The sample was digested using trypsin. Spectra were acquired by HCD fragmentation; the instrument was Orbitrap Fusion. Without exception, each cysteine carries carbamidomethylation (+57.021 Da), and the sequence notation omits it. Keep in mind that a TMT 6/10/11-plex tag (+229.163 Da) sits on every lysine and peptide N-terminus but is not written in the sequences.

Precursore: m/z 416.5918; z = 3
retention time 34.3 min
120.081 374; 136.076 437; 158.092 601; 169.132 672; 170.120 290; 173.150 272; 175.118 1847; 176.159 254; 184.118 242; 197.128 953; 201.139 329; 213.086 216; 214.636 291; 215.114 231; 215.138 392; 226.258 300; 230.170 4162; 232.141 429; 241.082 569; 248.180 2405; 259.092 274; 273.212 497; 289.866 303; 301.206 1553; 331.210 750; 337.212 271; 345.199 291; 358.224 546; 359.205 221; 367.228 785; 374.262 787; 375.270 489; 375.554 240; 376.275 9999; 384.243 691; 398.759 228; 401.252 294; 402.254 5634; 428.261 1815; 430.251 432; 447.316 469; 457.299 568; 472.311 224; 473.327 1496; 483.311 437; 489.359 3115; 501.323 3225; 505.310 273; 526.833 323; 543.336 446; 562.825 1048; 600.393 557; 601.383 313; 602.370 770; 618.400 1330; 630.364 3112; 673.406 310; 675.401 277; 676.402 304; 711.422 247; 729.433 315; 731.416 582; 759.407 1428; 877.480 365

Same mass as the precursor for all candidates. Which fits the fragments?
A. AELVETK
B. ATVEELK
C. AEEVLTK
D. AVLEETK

ATVEELK (B). Series b and y, matched ions: 4 for A, 8 for B, 3 for C and 2 for D.

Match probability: 95%
Explained peaks: intact tag (230.170) | internal-EE-H2O (241.082) | internal-EE (259.092) | a1 (273.212) | b1 (301.206) | a2 (374.262) | y1 (376.275) | b2-H2O (384.243) | b2 (402.254) | a3 (473.327) | b3-H2O (483.311) | y2 (489.359) | b3 (501.323) | y3-H2O (600.393) | a4 (602.370) | y3 (618.400) | b4 (630.364) | y4-H2O (729.433) | a5 (731.416) | b5 (759.407)